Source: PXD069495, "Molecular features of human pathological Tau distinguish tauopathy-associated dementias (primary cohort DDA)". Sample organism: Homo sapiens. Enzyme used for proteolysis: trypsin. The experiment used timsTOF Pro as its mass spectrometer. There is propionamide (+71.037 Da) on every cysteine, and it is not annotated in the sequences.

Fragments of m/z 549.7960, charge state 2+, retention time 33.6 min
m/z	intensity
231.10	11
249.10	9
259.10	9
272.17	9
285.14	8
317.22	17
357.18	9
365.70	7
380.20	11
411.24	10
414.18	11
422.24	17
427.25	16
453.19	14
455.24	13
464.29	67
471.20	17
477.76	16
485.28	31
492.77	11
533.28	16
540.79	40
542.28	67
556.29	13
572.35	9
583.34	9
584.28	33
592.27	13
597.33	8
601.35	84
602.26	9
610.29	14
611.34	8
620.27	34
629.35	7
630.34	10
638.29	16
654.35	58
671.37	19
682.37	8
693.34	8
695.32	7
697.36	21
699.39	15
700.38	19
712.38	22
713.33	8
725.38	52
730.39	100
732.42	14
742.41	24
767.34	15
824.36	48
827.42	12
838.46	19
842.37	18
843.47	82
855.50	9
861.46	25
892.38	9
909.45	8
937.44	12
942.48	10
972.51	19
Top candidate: ENLAGWRPR
Estimated confidence: near certain
Theoretical neutral mass: 1097.5730 Da; Mass error: +4.0 ppm; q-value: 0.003; Neutral mass: 1097.577 Da; Specificity: one end was not made by the enzyme
Explained peaks: [(272.17, "y2+"), (357.18, "b3+"), (411.24, "y3-NH3+"), (485.28, "y8++"), (540.79, "precursor-H2O++"), (597.33, "y4-NH3+"), (654.35, "y5-NH3+"), (671.37, "y5+"), (725.38, "y6-NH3+"), (742.41, "y6+"), (827.42, "b7+"), (838.46, "y7-NH3+"), (855.50, "y7+")]